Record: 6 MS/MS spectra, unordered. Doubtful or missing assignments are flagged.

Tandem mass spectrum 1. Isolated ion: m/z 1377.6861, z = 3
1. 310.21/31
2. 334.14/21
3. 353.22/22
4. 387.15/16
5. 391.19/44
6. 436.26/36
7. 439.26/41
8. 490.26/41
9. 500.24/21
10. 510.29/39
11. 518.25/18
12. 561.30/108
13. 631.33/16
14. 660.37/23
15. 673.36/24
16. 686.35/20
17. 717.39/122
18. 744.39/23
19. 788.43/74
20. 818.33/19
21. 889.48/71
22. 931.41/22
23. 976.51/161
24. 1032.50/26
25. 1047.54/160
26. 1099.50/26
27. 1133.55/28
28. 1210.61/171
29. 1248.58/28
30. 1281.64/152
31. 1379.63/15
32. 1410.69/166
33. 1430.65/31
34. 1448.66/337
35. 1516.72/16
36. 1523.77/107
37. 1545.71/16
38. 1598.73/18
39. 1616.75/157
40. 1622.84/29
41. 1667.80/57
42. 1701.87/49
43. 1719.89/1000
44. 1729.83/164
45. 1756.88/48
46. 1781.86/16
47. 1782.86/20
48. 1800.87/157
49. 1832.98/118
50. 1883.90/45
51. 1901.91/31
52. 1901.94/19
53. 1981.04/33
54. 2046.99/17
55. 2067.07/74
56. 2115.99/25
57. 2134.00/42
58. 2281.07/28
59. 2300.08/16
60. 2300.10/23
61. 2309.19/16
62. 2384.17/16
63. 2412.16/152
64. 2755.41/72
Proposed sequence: TDSTIIYTHTDEAPALATYSFLPVIEAYASTAGVAVESR
Estimated confidence: almost certain
Annotation: 310.21 int. LPV | 353.22 int. APAL | 387.15 b4-H2O | 391.19 y3 | 439.26 int. PVIE | 490.26 y4 | 500.24 b5-H2O | 510.29 int. PVIEA | 518.25 b5 | 561.30 y5 | 631.33 b6 | 660.37 y6 | 673.36 int. PVIEAY | 717.39 y7 | 788.43 y8 | 889.48 y9 | 976.51 y10 | 1032.50 b9 | 1047.54 y11 | 1133.55 b10 | 1210.61 y12 | 1248.58 b11 | 1281.64 y13 | 1410.69 y14 | 1430.65 b13-H2O | 1448.66 b13 | 1523.77 y15 | 1545.71 b14 | 1598.73 b15-H2O | 1616.75 b15 | 1622.84 y16 | 1701.87 y17-H2O | 1719.89 y17 | 1729.83 b16 | 1782.86 b17-H2O | 1800.87 b17 | 1832.98 y18 | 1883.90 b18-H2O | 1901.91 b18 | 2067.07 y20 | 2134.00 b20-H2O | 2281.07 b21-H2O | 2384.17 a22 | 2412.16 b22

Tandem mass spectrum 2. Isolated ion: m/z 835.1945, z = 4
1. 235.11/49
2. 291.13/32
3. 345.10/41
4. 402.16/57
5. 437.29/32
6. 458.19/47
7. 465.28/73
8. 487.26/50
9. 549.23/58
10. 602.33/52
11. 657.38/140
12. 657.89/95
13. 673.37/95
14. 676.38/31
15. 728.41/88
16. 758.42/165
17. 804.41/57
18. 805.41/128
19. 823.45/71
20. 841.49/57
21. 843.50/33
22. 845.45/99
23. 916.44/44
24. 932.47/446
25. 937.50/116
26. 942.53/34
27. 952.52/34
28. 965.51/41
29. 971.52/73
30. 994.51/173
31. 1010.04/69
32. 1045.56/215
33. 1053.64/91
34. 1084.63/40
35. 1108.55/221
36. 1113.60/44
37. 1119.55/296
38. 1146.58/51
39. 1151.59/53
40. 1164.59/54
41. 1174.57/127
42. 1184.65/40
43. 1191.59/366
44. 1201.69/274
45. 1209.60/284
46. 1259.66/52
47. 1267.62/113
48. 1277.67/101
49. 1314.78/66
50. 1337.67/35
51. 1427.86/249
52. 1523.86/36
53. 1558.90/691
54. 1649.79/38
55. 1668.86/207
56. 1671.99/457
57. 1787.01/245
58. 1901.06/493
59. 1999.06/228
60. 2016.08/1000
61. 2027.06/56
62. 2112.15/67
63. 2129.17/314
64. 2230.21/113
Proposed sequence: not identified

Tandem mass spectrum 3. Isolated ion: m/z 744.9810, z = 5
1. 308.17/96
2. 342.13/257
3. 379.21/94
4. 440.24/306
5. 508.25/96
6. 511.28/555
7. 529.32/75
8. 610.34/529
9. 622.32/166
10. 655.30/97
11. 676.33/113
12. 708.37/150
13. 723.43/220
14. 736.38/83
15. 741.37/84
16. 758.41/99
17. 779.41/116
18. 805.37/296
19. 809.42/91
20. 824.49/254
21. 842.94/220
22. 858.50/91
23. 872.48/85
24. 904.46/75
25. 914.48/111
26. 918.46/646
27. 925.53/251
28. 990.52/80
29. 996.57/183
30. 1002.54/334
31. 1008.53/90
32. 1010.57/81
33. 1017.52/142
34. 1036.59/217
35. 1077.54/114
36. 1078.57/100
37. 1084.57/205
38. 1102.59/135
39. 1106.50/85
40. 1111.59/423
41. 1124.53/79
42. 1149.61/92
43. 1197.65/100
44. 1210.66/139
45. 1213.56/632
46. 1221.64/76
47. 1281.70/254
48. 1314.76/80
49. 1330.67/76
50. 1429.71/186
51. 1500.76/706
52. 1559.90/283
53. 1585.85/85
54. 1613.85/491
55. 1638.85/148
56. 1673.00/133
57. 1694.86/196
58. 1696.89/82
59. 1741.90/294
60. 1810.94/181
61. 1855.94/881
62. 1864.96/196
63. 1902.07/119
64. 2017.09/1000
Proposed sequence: none found

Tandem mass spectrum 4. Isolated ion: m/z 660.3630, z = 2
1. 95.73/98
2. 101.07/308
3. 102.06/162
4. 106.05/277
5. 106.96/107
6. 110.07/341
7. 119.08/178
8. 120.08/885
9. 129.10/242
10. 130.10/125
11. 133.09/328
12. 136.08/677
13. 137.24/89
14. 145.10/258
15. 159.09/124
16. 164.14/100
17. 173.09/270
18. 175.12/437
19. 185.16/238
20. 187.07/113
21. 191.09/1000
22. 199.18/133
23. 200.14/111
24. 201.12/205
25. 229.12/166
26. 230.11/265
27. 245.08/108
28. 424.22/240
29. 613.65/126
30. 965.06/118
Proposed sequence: no reliable match

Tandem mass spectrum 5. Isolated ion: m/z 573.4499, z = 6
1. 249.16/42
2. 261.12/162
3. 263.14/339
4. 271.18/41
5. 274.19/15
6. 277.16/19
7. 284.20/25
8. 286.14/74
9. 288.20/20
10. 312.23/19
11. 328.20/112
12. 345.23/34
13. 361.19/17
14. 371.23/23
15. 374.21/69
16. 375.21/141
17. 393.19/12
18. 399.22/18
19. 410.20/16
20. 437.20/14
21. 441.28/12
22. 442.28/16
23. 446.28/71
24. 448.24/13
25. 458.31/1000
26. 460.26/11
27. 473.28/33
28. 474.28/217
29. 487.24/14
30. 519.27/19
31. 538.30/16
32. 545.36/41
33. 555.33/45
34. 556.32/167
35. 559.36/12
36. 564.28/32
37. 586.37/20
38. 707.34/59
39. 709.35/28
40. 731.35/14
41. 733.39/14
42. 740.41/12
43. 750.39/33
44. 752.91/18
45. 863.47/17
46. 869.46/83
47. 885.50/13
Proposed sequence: no confident match

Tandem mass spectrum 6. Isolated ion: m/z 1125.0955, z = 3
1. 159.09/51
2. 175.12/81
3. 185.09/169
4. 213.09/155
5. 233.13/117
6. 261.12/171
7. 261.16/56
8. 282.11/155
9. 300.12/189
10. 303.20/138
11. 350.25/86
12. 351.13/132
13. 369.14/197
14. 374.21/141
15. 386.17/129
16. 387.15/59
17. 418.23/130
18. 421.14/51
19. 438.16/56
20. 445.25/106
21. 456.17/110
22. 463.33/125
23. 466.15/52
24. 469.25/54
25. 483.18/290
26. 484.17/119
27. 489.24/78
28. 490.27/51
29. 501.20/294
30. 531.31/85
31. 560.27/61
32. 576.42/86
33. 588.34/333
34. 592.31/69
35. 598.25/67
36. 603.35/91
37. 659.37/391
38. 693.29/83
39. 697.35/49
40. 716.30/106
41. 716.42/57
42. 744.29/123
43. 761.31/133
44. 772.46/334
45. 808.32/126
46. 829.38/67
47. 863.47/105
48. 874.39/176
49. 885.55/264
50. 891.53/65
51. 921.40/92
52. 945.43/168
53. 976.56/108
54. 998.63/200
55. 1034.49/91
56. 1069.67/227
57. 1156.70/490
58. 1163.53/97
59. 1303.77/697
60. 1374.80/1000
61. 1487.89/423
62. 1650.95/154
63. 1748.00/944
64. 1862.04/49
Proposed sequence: none found

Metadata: The sample comes from Streptomyces rimosus subsp. rimosus. Proteins were subjected to digestion with trypsin. Analysis was carried out on Q Exactive HF. The peak lists were processed by MaxQuant, which moves fragments of known charge to their 1+ m/z.